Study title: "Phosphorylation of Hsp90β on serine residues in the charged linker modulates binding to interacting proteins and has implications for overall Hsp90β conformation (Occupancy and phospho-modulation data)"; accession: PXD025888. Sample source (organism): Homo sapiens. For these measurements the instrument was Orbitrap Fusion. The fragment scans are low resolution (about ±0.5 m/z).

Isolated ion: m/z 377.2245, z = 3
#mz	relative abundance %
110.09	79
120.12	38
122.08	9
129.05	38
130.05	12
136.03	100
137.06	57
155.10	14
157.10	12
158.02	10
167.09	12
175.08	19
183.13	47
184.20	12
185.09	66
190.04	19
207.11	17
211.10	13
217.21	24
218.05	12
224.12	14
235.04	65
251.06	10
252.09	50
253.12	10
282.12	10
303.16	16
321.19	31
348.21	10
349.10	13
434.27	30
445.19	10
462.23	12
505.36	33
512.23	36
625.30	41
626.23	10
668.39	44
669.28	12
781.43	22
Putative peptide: NHPLYALK[Label:13C(6)15N(2)]R[Label:13C(6)15N(4)] [almost certain]
PTMs: a heavy SILAC label on K8 and a heavy SILAC label on R9
Molecular formula: C39[13C]12H82N10[15N]6O12
Monoisotopic mass: 1128.6523 Da
Explained intensity: 62%
Explained peaks: 110.09 = imm H, 136.03 = imm Y, 167.09 = y1-H2O, 175.08 = b3²⁺, 185.09 = y1, 224.12 = a2, 235.04 = b2-NH3, 252.09 = b2, 303.16 = y2-H2O, 321.19 = y2, 349.10 = b3, 434.27 = y3, 445.19 = b4-NH3, 462.23 = b4, 505.36 = y4, 625.30 = b5, 626.23 = b5 iso1, 668.39 = y5, 669.28 = y5 iso1, 781.43 = y6